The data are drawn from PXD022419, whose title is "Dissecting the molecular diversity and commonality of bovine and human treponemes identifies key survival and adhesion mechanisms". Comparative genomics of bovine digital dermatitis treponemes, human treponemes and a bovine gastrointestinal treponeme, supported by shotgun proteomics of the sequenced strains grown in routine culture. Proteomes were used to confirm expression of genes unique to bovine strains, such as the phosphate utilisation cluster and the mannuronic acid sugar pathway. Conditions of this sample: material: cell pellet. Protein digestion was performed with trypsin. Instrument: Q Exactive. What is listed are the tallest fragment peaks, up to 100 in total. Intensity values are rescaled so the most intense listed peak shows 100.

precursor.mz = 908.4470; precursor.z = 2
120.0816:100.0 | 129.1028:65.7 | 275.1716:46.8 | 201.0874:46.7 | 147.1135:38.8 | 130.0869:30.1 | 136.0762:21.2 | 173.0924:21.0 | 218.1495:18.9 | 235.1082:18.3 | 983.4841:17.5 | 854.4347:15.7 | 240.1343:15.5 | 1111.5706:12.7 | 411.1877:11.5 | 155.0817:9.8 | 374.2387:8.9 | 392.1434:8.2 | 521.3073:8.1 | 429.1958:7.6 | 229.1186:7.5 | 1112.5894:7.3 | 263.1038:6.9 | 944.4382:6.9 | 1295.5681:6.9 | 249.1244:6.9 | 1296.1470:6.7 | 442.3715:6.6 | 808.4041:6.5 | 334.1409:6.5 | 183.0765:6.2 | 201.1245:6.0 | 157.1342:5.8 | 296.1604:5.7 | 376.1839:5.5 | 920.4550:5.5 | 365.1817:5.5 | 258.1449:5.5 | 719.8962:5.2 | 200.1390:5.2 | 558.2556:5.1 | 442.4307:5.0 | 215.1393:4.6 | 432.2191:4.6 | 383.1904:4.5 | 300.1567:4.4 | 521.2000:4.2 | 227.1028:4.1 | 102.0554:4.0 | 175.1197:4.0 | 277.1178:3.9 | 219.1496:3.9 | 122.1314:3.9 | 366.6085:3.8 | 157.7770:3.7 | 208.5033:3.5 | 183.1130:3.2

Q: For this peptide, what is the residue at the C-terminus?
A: The residue is lysine (K).

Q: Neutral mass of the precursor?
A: The neutral mass is 1814.879 Da, from (m/z − 1.00728) × 2.

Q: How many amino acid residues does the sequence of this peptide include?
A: 16 residues.

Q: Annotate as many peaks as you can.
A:
m/z 147.11: y1
m/z 218.15: y2
m/z 275.17: y3
m/z 374.24: y4
m/z 521.31: y5
m/z 854.43: y8
m/z 983.48: y9
m/z 1111.57: y10
m/z 808.40: y14²⁺
m/z 201.09: b2
m/z 429.20: b4
m/z 1295.57: b11
m/z 129.10: y1-H2O
m/z 130.09: y1-NH3
m/z 200.14: y2-H2O
m/z 201.12: y2-NH3
m/z 258.14: y3-NH3
m/z 183.08: b2-H2O
m/z 296.16: b3-H2O
m/z 411.19: b4-H2O
m/z 558.26: b5-H2O
m/z 944.44: b8-H2O
m/z 102.06: a1
m/z 173.09: a2
m/z 229.12: int. LD
m/z 235.11: int. DF-CO
m/z 249.12: int. FE-CO
m/z 263.10: int. DF
m/z 277.12: int. FE
m/z 300.16: int. ALD
m/z 334.14: int. FAD
m/z 376.18: int. LDF
m/z 392.14: int. DFE
m/z 120.08: F immonium

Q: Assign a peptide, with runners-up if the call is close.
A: EALDFEKEFADFVGAK 99%

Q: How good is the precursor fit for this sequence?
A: The m/z calculates to 908.4436, so the error is +3.7 ppm.

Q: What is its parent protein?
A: DegT/DnrJ/EryC1/StrS aminotransferase family protein (spsC, A0A0B7GWZ4, Treponema phagedenis), residues 35 to 50.

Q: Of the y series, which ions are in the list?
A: y1, y2, y3, y4, y5, y8, y9, y10 and y14.

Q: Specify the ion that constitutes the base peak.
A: m/z 120.0816 is labelled F immonium, which refers to the immonium ion of phenylalanine.